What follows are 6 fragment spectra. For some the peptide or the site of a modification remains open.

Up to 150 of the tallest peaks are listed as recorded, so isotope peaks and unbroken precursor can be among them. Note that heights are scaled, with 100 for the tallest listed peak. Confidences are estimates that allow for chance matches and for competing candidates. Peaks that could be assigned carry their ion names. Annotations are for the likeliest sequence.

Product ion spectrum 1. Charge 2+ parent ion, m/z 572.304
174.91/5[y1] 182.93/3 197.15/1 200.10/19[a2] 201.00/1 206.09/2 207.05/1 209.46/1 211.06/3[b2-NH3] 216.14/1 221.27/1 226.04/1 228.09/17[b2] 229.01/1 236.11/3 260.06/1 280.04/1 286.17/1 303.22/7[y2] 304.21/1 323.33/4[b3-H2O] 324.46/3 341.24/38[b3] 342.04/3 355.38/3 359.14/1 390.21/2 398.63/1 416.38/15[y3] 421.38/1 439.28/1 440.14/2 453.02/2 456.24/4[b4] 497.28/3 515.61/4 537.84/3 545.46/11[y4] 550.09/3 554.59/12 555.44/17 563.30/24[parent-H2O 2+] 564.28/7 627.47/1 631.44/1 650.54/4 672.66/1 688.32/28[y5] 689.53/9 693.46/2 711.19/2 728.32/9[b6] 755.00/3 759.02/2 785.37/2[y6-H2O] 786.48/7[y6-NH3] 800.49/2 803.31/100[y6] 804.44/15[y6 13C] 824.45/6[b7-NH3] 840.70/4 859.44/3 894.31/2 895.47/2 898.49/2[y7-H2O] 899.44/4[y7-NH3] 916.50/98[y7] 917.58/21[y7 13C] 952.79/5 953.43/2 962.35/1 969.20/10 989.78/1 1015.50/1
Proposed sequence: NLLDE(me)ELQR
Match probability: 0.80
Alternative assignments: NLLDEE(me)LQR 0.05
Protein match: Plectin (PLEC, Q15149); Position in protein: 2340-2348; Organism: Homo sapiens; Precursor neutral mass: 1142.593 Da

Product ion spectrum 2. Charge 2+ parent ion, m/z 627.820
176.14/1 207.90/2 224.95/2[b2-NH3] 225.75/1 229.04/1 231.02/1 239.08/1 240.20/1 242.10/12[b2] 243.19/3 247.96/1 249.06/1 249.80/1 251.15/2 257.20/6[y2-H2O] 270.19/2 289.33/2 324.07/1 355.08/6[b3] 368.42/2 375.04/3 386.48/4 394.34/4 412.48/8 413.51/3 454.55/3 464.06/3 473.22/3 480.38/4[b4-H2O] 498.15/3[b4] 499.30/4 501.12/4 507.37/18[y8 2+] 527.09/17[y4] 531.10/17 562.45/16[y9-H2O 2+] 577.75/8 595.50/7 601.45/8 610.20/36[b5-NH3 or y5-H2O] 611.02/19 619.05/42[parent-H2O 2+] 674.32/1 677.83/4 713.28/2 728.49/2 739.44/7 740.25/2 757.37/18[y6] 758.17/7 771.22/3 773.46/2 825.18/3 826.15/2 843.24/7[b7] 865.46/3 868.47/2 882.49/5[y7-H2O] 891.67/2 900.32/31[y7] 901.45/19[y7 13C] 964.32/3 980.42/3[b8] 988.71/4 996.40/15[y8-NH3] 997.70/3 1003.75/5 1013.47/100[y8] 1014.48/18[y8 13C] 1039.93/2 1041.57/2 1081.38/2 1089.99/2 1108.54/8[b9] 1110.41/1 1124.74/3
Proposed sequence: LQLE(me)ETDHQK
Match probability: 0.90
Protein match: Plectin (PLEC, Q15149); Position in protein: 2330-2339; Organism: Homo sapiens; Precursor neutral mass: 1253.625 Da

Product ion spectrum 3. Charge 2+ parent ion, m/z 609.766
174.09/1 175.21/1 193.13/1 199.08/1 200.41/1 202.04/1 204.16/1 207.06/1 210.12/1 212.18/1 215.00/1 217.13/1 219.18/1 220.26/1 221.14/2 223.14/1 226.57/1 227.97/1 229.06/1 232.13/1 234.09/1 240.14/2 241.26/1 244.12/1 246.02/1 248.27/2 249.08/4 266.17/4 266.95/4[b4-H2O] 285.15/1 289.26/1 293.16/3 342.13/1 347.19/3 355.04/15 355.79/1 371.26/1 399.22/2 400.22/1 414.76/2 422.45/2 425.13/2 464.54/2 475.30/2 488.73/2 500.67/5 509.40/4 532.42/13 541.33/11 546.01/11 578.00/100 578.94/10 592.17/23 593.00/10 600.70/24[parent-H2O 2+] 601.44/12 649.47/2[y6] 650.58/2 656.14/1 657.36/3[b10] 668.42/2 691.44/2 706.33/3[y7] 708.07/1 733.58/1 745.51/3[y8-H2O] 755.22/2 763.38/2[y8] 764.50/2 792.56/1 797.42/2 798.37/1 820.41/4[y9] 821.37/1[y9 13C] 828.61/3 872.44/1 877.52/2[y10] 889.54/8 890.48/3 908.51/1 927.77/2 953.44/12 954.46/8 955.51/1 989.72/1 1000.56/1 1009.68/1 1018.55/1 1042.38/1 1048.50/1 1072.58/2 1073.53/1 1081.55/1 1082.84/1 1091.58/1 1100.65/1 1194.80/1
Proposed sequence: (+26)-SGGGGGGGGSSWGGR
Match probability: 0.40
Precursor neutral mass: 1217.517 Da

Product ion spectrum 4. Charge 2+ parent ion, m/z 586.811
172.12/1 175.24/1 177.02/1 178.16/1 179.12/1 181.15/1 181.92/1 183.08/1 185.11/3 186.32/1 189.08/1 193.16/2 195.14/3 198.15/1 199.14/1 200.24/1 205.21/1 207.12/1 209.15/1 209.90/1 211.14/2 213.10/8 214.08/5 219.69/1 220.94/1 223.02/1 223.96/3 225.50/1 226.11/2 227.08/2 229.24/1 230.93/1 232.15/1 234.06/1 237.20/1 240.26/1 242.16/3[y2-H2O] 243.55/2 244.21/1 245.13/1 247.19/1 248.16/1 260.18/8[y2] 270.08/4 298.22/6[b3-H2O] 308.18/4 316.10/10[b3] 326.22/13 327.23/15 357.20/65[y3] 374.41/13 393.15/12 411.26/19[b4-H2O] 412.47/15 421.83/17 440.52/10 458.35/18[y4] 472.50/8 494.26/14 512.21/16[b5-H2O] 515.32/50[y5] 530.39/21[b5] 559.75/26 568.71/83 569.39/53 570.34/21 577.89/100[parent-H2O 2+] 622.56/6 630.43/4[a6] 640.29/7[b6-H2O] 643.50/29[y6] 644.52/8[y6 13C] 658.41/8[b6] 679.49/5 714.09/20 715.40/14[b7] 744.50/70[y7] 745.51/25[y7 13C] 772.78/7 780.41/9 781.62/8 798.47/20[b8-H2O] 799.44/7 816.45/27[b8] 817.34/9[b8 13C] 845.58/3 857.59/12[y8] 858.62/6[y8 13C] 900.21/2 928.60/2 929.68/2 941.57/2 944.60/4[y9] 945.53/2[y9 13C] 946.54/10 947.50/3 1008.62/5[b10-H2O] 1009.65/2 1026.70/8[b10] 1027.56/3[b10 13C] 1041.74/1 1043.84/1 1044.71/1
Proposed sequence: (ac)-EGSITQGTPLK
Match probability: 0.80
Precursor neutral mass: 1171.607 Da

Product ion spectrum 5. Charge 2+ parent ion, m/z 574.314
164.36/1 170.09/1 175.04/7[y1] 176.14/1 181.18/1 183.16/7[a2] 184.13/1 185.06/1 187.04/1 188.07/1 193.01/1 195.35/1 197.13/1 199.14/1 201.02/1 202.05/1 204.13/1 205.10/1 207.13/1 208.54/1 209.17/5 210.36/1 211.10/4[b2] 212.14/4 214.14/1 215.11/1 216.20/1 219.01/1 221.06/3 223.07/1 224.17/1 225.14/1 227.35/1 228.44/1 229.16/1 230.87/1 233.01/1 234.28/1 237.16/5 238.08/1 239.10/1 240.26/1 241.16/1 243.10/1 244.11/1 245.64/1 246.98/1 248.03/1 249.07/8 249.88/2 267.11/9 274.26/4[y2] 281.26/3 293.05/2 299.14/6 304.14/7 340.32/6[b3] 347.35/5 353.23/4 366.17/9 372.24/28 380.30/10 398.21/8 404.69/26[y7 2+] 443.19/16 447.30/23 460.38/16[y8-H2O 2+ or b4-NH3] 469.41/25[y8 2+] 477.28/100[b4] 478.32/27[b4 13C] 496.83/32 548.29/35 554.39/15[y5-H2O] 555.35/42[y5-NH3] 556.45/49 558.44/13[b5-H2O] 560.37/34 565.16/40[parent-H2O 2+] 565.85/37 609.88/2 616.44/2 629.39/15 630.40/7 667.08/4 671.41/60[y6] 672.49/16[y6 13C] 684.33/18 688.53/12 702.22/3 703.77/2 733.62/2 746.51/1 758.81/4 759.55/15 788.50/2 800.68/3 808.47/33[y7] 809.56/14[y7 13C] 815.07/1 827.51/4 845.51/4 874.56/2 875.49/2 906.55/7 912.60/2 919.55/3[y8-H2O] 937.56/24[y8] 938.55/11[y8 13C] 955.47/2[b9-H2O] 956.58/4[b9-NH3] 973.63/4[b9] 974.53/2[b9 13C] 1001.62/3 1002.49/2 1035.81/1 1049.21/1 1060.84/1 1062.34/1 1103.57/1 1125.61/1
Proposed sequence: (+26)-ALEHVPNSVR
Match probability: 0.90
Protein match: Pre-mRNA-processing factor 6 (PRPF6, O94906); Position in protein: 396-405; Organism: Homo sapiens; Precursor neutral mass: 1146.613 Da

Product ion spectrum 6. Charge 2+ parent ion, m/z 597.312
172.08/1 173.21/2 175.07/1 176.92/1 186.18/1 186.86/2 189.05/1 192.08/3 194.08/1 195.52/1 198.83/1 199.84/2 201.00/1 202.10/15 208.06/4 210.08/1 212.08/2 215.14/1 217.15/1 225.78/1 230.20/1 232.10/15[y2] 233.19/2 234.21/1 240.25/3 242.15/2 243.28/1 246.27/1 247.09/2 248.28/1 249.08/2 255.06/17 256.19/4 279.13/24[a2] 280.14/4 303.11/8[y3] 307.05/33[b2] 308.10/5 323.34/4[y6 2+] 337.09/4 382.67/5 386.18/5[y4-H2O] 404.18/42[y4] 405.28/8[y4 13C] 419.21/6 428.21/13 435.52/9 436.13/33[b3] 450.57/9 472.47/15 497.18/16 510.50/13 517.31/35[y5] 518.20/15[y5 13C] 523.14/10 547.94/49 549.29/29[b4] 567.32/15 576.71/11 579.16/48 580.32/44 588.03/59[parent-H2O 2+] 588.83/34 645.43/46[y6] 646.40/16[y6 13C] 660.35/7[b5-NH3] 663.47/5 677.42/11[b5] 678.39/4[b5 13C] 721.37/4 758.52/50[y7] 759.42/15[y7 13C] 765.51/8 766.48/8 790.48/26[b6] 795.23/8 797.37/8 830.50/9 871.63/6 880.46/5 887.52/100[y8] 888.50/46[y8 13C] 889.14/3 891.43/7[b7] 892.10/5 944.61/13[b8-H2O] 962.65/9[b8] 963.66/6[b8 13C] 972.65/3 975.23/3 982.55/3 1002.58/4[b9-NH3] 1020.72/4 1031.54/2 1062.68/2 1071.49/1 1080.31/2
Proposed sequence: YE(me)ELQITAGR
Match probability: 0.90
Precursor neutral mass: 1192.609 Da

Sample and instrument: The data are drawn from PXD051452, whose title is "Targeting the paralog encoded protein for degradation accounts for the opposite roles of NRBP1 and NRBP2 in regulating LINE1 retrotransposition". In terms of species, the sample is from Homo sapiens. Digestion was done with trypsin. Fragments were measured at unit resolution, so match them within 0.5 m/z.